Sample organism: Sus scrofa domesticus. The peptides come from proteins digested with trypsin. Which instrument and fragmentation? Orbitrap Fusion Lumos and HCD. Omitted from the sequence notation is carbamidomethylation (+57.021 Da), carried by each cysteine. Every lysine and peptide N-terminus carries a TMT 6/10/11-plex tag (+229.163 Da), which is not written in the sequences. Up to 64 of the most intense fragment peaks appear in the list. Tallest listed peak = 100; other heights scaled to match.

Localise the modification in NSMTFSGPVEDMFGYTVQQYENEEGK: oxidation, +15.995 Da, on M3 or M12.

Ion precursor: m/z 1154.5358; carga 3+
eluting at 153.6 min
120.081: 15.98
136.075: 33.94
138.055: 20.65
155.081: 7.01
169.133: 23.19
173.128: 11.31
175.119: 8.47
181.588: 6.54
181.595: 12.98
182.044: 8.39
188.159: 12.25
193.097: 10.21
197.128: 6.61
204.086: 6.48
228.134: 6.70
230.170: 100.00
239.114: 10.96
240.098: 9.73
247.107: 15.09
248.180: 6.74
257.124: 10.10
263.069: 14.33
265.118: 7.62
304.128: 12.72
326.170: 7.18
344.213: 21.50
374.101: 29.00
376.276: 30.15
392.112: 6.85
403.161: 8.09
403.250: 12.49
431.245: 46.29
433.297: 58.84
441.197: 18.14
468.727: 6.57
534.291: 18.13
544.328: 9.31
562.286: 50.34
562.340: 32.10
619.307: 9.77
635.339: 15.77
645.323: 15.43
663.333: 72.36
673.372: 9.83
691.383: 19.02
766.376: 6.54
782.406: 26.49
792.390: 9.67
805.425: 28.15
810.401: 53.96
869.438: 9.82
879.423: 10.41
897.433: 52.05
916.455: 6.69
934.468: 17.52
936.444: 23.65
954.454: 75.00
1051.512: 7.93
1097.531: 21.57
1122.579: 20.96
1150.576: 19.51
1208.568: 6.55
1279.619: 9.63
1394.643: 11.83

M12 fits b4 at 663.333, b5 at 810.401 and b7 at 954.454; the alternative, M3, fails to. M12 is the site: NSMTFSGPVEDM[Oxidation]FGYTVQQYENEEGK.

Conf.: 0.99
Assigned peaks:
376.276 y1
433.297 y2
562.340 y3
691.383 y4
805.425 y5
934.468 y6
1097.531 y7
344.213 b1
431.245 b2
562.286 b3
663.333 b4
810.401 b5
897.433 b6
954.454 b7
1051.512 b8
1150.576 b9
1279.619 b10
1394.643 b11
544.328 y3-H2O
673.372 y4-H2O
916.455 y6-H2O
1208.568 y8-NH3
645.323 b4-H2O
792.390 b5-H2O
879.423 b6-H2O
936.444 b7-H2O
403.250 a2
534.291 a3
635.339 a4
782.406 a5
869.438 a6
1122.579 a9
155.081 int(GP)
169.133 int(PV-CO)
197.128 int(PV)
228.134 int(VQ)
247.107 int(YT-H2O)
257.124 int(QQ)
263.069 int(DM[Oxidation])
265.118 int(YT)
326.170 int(PVE)
374.101 int(EDM[Oxidation]-H2O)
392.112 int(EDM[Oxidation])
441.197 int(PVED)
120.081 imm. F
136.075 imm. Y
230.170 cleaved tag